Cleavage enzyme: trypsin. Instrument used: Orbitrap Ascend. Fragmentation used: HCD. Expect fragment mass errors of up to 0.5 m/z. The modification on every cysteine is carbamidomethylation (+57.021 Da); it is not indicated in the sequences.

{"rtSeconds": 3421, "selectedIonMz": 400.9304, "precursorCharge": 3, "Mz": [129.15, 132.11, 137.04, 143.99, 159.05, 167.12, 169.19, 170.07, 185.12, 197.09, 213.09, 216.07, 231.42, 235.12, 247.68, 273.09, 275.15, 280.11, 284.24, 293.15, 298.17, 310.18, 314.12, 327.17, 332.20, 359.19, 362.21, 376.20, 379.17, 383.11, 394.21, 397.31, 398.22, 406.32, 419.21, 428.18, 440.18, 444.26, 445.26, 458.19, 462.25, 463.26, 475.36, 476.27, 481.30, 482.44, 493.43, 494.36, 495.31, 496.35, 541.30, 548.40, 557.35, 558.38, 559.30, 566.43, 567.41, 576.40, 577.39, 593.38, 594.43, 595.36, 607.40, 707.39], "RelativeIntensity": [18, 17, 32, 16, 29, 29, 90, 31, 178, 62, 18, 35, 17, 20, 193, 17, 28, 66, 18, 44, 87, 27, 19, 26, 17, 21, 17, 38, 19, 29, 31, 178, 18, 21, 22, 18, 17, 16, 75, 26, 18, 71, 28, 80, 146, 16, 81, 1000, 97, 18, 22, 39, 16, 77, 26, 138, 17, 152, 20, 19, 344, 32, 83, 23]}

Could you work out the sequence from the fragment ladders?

At charge 3+, a precursor m/z of 400.9304 gives a neutral mass of 1199.769 Da.

Reading the y ions from the C-terminus, with water plus a proton (19.018) as the start:
y? 185.12: +166.10 = a stretch that the mass alone does not identify
y? 298.17: +113.05 = L/I
y? 397.31: +99.14 = V
y? 494.36: +97.05 = P
y? 607.40: +113.04 = L/I
Subtract the last y ion from the whole peptide (MH+): 593.38 = a stretch that the mass alone does not identify

b ladder, starting at 1.007 for a proton, read from the N-terminus:
b? 293.15: +292.14 = maybe E + Y; order not shown
b? 394.21: +101.06 = T
b? 481.30: +87.09 = S
b? 594.43: +113.13 = L/I
b? 707.39: +112.96 = L/I

That gives (292.14 Da)TSLLPVL(166.10 Da); these steps do not settle the rest. Any L could be I.

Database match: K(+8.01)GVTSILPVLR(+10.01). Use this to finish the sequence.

K(+8.01)GV weighs 292.199, for the gap of 292.14.
R(+10.01) weighs 166.109, for the gap of 166.10.
Peptide mass: 1199.772 Da (calculated).

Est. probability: 0.99
Marked peaks: 167.12: y1-H2O, 185.12: y1, 247.68: y4++, 275.15: b3-H2O, 293.15: b3, 298.17: y2, 376.20: b4-H2O, 394.21: b4, 397.31: y3, 398.22: y3 isotope, 463.26: b5-H2O, 476.27: y4-H2O, 481.30: b5, 482.44: b5 isotope, 494.36: y4, 495.31: y4 isotope, 576.40: b6-H2O, 594.43: b6, 595.36: b6 isotope, 607.40: y5, 707.39: b7